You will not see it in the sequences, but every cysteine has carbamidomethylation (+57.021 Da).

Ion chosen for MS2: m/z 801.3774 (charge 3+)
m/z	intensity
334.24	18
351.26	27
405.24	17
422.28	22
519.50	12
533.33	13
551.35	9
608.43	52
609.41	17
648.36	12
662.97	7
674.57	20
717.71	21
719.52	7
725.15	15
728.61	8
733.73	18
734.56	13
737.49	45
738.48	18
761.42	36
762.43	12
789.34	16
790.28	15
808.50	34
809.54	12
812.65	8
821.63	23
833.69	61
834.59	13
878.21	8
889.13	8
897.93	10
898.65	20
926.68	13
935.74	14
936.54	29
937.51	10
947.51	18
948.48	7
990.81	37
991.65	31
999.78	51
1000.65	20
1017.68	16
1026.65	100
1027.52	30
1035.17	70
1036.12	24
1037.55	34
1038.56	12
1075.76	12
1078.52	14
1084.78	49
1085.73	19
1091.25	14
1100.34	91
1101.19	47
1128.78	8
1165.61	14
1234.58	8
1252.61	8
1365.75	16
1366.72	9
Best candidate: SFVAGADIGEMSSLTQAEGEAFGK
Estimated probability: 0.99
Mods: none; Molecular formula: C103H160N26O38S; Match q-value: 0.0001; Measured neutral mass: 2401.110 Da
Fragment ions: {"334.24": "b3", "351.26": "y3", "405.24": "b4", "422.28": "y4", "519.50": "y10++", "533.33": "b6", "551.35": "y5", "608.43": "y6", "609.41": "y6 isotope", "648.36": "b7", "662.97": "y13++", "674.57": "b14-H2O++", "725.15": "b15-H2O++", "728.61": "y14++", "737.49": "y7", "738.48": "y7 isotope", "761.42": "b8", "762.43": "b8 isotope", "808.50": "y8", "809.54": "y8 isotope", "821.63": "y16++", "833.69": "b17++", "878.21": "y17++", "889.13": "b18-H2O++", "897.93": "b18++", "926.68": "b19++ or y18-H2O++", "935.74": "y18++", "936.54": "y9", "937.51": "y9 isotope", "947.51": "b10", "948.48": "b10 isotope", "990.81": "b20++ or y20-H2O++", "999.78": "y20++", "1017.68": "b21-H2O++", "1026.65": "b21++", "1035.17": "y21++", "1037.55": "y10", "1038.56": "y10 isotope", "1075.76": "y22-H2O++", "1078.52": "b11", "1084.78": "y22++", "1091.25": "b22-H2O++", "1100.34": "b22++", "1128.78": "b23++", "1165.61": "b12", "1234.58": "b13-H2O", "1252.61": "b13", "1365.75": "b14", "1366.72": "b14 isotope"}

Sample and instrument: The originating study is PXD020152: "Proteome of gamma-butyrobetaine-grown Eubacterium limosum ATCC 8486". This sample is of Eubacterium limosum origin. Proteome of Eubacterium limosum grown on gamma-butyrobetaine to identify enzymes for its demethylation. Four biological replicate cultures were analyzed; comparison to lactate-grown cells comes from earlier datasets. Sample conditions: strain: ATCC 8486; genome: CP019962.1; material: cells; treatment: gamma-butyrobetaine as growth substrate; dose: 50 mM; medium: defined anaerobic low salt medium. Proteolysis was carried out with trypsin. The spectra were recorded on Orbitrap Fusion. The fragment scans are low resolution (about ±0.5 m/z).